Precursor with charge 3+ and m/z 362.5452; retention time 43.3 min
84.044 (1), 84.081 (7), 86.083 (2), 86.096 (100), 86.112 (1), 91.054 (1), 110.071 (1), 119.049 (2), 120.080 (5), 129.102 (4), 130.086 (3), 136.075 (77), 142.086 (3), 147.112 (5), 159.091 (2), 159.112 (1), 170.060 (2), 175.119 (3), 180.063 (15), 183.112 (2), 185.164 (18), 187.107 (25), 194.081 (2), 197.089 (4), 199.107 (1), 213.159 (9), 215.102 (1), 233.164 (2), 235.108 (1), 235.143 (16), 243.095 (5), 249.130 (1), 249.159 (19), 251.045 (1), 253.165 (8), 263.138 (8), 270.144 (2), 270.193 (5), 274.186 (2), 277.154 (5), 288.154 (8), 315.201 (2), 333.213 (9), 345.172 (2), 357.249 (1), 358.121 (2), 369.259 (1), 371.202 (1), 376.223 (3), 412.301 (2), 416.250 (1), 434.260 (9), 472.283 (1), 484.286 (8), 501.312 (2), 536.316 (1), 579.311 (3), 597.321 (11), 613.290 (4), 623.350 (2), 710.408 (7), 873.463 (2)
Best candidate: IVYLYTK(+58.01)K [75%]
Observed mass: 1084.614 Da
Fragment matches: y1 (147.11), y2 (333.21), y3 (434.26), y4 (597.32), y5 (710.41), y6 (873.46), b2 (213.16), b3 (376.22), y1-H2O (129.10), y1-NH3 (130.09), y2-H2O (315.20), y3-H2O (416.25), y4-H2O (579.31), a2 (185.16), int(VY-CO) (235.14), int(YL-CO) (249.16), int(VY) (263.14), int(TK(+58.01)-H2O) (270.14), int(YL) (277.15), int(TK(+58.01)) (288.15), imm K-NH3 (84.08), imm L/I (86.10), imm Y (136.08)

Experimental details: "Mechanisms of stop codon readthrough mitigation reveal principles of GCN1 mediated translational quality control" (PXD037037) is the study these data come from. The study covers Caenorhabditis elegans and Homo sapiens. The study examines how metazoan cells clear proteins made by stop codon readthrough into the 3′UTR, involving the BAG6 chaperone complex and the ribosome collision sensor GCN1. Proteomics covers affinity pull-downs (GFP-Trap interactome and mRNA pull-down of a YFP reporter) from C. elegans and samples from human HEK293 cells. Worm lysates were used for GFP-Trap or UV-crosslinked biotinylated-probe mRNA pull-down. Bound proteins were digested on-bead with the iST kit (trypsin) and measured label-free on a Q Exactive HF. Peptides were produced with trypsin as the protease. How were the spectra acquired? On Q Exactive HF, using HCD.